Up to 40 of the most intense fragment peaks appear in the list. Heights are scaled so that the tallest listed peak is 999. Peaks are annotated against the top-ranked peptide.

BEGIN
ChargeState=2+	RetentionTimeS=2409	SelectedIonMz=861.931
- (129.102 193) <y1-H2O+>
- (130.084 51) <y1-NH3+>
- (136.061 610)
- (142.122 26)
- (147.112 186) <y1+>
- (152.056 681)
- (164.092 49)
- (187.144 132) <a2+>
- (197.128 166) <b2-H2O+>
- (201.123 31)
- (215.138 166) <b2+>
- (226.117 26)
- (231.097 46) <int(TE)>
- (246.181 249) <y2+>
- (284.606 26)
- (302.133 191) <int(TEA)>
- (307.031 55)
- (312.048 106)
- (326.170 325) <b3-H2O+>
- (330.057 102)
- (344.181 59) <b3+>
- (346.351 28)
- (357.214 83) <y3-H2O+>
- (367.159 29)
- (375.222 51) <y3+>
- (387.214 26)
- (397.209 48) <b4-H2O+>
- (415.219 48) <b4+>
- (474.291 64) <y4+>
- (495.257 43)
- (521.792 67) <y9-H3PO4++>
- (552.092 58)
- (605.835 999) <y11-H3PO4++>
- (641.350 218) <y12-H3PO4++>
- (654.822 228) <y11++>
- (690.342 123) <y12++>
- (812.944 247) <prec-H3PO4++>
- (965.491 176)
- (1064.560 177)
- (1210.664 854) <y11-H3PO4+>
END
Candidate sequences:
* ITEAPAS[+79.9663]EKEIVEVK (prob. 99%)
PTMs: phosphorylation on S7
Chemical formula: C72H124N17O29P
Theoretical neutral mass: 1721.8488 Da
Matched intensity: 68%
Bonds covered: 7 of 14
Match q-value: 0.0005
Source protein: High mobility group nucleosome-binding domain-containing protein 5 (HMGN5, P82970)
Precursor neutral mass: 1721.847 Da

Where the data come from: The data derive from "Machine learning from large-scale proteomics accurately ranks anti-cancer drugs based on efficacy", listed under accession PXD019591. Biological source: Homo sapiens. Experimental condition: material: cancer cell line. Proteins were subjected to digestion with trypsin. Instrument used: Q Exactive Plus.